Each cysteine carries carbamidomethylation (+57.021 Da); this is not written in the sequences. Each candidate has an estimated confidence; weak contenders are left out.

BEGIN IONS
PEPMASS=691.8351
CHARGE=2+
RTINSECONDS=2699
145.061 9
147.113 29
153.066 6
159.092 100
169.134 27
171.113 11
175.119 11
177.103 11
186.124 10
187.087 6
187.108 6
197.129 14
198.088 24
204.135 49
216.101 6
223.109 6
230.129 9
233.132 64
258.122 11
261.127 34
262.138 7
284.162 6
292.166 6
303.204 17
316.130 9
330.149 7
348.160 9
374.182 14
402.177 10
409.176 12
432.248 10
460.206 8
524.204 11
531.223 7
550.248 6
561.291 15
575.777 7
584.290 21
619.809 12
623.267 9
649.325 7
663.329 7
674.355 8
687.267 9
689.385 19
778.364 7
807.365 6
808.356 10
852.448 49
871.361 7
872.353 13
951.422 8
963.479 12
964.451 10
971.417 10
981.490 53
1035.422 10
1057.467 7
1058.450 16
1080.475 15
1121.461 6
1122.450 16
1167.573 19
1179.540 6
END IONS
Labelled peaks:
* 147.113 = y1 +K
* 204.135 = y2 +G
* 303.204 = y3 +V
* 432.248 = y4 +E
* 561.291 = y5 +E
* 689.385 = y6 +K
* 852.448 = y7 +Y
* 981.490 = y8 +E
* 1167.573 = y9 +W
* 584.290 = y9 2+
* 619.809 = y10 2+ +A
* 663.329 = y11 2+ +S
* 145.061 = b2 +GS
* 216.101 = b3 +A
* 402.177 = b4 +W
* 531.223 = b5 +E
* 951.422 = b8 +YKE
* 1080.475 = b9 +E
* 1179.540 = b10 +V
* 186.124 = y2-H2O
* 187.108 = y2-NH3
* 963.479 = y8-H2O
* 575.777 = y9-NH3 2+
* 198.088 = b3-H2O
* 374.182 = a4
* 292.166 = internal YK
* 316.130 = internal WE
* 159.092 = imm(W)
ID: GSAWEYKEEVGK, 99%
Precursor mass error: +3.1 ppm
Intensity explained: 56%
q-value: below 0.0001
Protein match: alpha-glucosidase (BmMal1, H9J0L9)
Protein positions: 172-183
Taxon: Bombyx mori
Order not fixed by the main ion series: none

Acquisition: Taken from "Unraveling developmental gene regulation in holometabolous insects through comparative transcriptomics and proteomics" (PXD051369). Source species: Bombyx mori. The sample: material: whole animal; time: pupa, day 3 post-pupation; stage: pupa. Protease: trypsin. The mass spectrometer used was Orbitrap Exploris 480, with HCD as the fragmentation method.